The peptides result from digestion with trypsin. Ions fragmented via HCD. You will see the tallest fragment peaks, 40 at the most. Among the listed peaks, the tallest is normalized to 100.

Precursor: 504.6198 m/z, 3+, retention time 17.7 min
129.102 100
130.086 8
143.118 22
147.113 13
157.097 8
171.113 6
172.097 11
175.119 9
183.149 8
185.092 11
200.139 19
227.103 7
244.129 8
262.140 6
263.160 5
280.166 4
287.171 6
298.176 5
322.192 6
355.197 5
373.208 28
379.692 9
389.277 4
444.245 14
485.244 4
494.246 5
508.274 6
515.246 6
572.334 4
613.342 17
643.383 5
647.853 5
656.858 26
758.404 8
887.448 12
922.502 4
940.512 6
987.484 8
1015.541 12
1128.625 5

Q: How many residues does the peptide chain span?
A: It has 14 residues.

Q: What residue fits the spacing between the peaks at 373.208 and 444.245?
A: The interval measures 71.037 and matches alanine (A), residue mass 71.037.

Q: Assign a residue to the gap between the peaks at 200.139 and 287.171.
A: The interval measures 87.032 and matches serine (S), residue mass 87.032.

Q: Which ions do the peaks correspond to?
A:
  147.113 y1 +K
  373.208 y3 +PE
  444.245 y4 +A
  572.334 y5 +K
  643.383 y6 +A
  322.192 y6²⁺
  758.404 y7 +D
  887.448 y8 +E
  1015.541 y9 +K
  508.274 y9²⁺
  1128.625 y10 +L
  613.342 y11²⁺ +P
  656.858 y12²⁺ +S
  200.139 b2 +AK
  287.171 b3 +S
  940.512 b9
  129.102 y1-H2O
  130.086 y1-NH3
  355.197 y3-H2O
  647.853 y12-H2O²⁺
  922.502 b9-H2O
  157.097 internal-SP-CO
  185.092 internal-SP
  227.103 internal-PE
  280.166 internal-SPL-H2O
  298.176 internal-SPL

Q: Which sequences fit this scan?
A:
- AKSPLKEDAKAPEK, 0.99